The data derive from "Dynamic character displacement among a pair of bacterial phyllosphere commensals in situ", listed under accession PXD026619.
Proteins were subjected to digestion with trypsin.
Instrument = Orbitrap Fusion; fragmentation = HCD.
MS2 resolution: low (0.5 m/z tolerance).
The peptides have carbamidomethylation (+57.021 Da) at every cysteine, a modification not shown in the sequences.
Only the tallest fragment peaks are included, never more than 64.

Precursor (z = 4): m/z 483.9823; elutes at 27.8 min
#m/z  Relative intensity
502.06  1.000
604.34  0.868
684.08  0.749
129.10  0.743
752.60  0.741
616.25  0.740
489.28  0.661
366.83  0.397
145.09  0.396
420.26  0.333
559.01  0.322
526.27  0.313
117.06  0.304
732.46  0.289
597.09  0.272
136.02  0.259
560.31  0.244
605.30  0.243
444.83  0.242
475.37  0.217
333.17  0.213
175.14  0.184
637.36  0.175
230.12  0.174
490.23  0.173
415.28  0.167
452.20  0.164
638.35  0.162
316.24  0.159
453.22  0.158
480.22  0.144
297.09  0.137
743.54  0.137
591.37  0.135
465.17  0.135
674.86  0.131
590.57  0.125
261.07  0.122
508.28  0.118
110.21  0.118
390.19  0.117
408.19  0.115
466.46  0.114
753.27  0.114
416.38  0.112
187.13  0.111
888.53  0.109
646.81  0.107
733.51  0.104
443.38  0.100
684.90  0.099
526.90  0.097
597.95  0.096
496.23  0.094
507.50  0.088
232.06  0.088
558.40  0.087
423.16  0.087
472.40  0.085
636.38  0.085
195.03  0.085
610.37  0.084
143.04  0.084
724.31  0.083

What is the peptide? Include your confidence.
SGDGIHGEEYGVKDGVTGR (high, 99%)

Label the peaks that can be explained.
| m/z | ion |
|---|---|
| 175.14 | y1+ |
| 333.17 | y3+ |
| 489.28 | y5+ |
| 604.34 | y6+ |
| 732.46 | y7+ |
| 366.83 | y7++ |
| 888.53 | y9+ |
| 444.83 | y9++ |
| 526.27 | y10++ |
| 684.08 | y13++ |
| 752.60 | y14++ |
| 502.06 | y14+++ |
| 559.01 | y16+++ |
| 616.25 | y18+++ |
| 145.09 | b2+ |
| 753.27 | b8+ |
| 415.28 | y4-NH3+ |
| 117.06 | a2+ |
| 232.06 | y2+ or a3+ |
| 110.21 | imm(H) |
| 136.02 | imm(Y) |
| 490.23 | y5+ iso1 |
| 605.30 | y6+ iso1 |
| 733.51 | y7+ iso1 |

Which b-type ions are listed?
b2 and b8.

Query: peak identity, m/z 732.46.
The peak at m/z 732.46 comes from y7+, that is, the last 7 residues (KDGVTGR), charge 1+.

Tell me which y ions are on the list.
y1, y3, y5, y6, y7, y9, y10, y13, y14, y16 and y18.